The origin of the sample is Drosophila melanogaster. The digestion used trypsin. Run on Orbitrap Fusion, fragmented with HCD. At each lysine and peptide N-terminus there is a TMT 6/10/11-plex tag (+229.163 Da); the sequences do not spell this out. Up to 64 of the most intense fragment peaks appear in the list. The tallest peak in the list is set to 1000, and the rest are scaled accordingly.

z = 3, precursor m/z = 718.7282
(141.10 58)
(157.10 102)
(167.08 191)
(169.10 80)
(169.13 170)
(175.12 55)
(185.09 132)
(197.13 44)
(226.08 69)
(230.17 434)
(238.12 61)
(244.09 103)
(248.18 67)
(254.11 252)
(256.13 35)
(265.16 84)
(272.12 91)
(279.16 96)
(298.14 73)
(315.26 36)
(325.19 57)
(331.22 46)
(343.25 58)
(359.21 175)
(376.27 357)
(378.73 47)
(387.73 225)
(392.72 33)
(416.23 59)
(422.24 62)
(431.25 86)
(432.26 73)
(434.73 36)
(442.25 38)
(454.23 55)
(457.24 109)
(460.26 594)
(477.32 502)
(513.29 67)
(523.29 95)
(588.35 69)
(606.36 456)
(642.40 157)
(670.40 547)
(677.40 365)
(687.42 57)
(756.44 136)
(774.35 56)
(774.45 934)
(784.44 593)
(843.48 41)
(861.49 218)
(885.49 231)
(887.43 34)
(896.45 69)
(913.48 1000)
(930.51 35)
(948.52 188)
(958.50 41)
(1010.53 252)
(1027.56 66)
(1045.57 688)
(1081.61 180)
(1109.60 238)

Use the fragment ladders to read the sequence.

The uncharged mass of the precursor at m/z 718.7282 (3+) is 2153.163 Da.

In the y series, reading runs from the C-terminus and begins at water plus a proton (19.018):
y1 376.27: +357.25 = K(+229.16)
y2 477.32: +101.05 = T
y3 606.36: +129.04 = E
y4 677.40: +71.04 = A
y5 774.45: +97.05 = P
y6 861.49: +87.04 = S
y7 948.52: +87.03 = S
y8 1045.57: +97.05 = P
Subtracting the last y ion from MH+: 1108.60 = a stretch of undetermined residues

b series, read from the N-terminus, starting from a proton (1.007):
b1 359.21: +358.20 = E with the terminal +229.16
b2 460.26: +101.05 = T
b4 670.40: +210.14 = perhaps L/I + P (order unknown)
b5 784.44: +114.04 = N
b6 913.48: +129.04 = E
b7 1010.53: +97.05 = P
b8 1109.60: +99.07 = V

From these steps alone: ET<210.14>NEPVPSSPAETK.

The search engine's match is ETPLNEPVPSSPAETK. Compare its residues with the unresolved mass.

Gap 210.14 -> PL (210.137)
Calculated mass 2153.162 Da; observed 2153.163 Da.

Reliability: 0.99
Peak annotations:
b6	913.48
y5	774.45
y8	1045.57
b2	460.26
b5	784.44
b4	670.40
y2	477.32
y3	606.36
whole tag	230.17
y4	677.40
y1	376.27
b7	1010.53
int(PSS-18)	254.11
b8	1109.60
a6	885.49
y5^2+	387.73
y6	861.49
int(PS-18)	167.08
y7	948.52
a8	1081.61
b1	359.21
int(PV-28)	169.13
a4	642.40
y5-18	756.44
int(PS)	185.09
int(NE)	244.09
int(PS-28)	157.10
y8^2+	523.29
int(PSS)	272.12
y6^2+	431.25
int(PA)	169.10
int(PAE)	298.14
a2	432.26
int(NE-18)	226.08
b6-17	896.45
y3-18	588.35
y8-18	1027.56
y6-18^2+	422.24
int(SPA-18)	238.12
int(PA-28)	141.10
int(PLN)	325.19
int(PLNE)	454.23
y5-18^2+	378.73
a1	331.22
int(PV)	197.13
y6-18	843.48
b2-18	442.25
int(SPA)	256.13
y7-18	930.51